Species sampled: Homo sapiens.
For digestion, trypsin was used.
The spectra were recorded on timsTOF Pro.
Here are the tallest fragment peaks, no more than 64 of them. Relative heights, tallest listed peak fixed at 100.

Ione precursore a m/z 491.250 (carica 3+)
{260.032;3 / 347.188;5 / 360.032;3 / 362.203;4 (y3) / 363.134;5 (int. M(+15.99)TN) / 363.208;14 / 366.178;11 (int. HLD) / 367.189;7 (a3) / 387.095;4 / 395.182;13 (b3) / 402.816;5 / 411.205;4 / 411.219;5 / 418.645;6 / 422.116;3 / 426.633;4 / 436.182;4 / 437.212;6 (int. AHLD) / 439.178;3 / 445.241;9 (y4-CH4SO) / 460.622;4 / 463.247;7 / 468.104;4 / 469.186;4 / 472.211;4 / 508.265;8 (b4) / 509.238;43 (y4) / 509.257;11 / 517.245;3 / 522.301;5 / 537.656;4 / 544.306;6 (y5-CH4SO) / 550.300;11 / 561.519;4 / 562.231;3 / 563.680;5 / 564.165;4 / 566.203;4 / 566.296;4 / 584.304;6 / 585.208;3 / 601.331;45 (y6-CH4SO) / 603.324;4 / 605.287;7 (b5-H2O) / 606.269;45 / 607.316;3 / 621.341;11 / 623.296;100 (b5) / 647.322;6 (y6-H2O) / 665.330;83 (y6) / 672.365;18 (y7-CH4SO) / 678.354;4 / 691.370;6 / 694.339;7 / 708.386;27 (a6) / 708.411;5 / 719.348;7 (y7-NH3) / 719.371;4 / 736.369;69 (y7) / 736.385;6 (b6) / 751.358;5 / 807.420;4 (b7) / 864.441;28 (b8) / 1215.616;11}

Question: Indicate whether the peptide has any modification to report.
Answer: Yes. Modification(s): oxidation on M10.

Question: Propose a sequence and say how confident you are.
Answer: WAHLDIAGVM(+15.99)TNK
ID confidence: 0.99

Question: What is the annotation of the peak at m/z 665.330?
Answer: m/z 665.330 is labelled y6, which refers to the last 6 residues (GVMTNK), charge 1+.